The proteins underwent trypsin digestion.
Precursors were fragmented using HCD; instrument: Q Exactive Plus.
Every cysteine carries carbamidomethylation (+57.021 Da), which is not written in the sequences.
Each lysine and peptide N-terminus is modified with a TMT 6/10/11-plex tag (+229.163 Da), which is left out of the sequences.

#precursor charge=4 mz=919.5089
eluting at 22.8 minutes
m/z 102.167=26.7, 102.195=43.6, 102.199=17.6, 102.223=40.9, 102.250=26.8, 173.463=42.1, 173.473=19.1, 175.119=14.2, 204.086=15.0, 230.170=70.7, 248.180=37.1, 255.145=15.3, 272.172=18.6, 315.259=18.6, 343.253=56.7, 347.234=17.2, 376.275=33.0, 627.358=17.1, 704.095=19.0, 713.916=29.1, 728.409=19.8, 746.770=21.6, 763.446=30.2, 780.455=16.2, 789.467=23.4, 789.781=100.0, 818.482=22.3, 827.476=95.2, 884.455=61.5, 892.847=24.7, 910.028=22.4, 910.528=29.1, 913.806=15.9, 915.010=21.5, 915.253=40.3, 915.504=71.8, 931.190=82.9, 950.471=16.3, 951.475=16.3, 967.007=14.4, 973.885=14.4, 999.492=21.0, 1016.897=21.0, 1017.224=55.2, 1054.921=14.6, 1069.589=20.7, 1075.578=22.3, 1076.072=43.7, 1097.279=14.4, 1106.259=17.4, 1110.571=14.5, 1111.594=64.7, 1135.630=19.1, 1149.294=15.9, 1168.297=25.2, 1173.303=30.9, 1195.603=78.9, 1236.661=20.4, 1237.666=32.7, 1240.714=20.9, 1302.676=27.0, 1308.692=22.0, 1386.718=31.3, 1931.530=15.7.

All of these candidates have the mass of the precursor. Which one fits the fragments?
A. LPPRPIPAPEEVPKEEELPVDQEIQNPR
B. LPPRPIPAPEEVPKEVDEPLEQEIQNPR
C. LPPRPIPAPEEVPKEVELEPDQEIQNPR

It is A, LPPRPIPAPEEVPKEEELPVDQEIQNPR.

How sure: 99%
Peak identities:
175.119,y1
230.170,intact tag
255.145,y2-NH3
272.172,y2
315.259,a1
343.253,b1
347.234,b4++
627.358,y5
713.916,b11++
746.770,b16+++
763.446,b12++
789.781,b17+++
827.476,b18+++
884.455,y7
892.847,b20+++
915.010,precursor-H2O++++
915.253,precursor-NH3++++
915.504,precursor-NH3++++ 13C
931.190,b21+++
973.885,b22+++
999.492,y8
1016.897,b23+++
1017.224,b23+++ 13C
1075.578,y16++
1076.072,y16++ 13C
1097.279,b25+++
1111.594,y27+++
1195.603,y10
1240.714,b18++
1302.676,y20++
1308.692,y11
1386.718,y22++